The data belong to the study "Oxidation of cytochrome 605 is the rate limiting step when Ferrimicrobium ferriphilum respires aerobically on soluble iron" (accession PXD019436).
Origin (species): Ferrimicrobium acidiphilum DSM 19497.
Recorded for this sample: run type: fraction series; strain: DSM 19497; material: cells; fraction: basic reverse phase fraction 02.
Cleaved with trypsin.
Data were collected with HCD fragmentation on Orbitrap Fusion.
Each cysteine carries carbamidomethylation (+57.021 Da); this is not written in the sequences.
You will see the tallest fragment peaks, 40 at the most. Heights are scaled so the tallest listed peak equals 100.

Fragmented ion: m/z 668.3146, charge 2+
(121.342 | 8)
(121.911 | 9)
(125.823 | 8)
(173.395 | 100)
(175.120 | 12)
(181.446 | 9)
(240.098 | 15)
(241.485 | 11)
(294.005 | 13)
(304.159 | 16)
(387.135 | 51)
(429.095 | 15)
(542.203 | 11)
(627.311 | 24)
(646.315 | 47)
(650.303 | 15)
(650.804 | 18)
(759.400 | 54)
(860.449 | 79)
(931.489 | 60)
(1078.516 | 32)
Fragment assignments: 175.120 (y1); 240.098 (b2-18); 304.159 (y2); 387.135 (b3-18); 646.315 (y5); 759.400 (y6); 860.449 (y7); 931.489 (y8); 1078.516 (y9)
Possible identities:
1. EQM(ox)ATLNEVER - 99%
PTMs: oxidation on M3; Error: +0.8 ppm; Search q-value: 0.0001; Species: Ferrimicrobium acidiphilum; Order not fixed by the main ion series: E1-Q2, N7-V9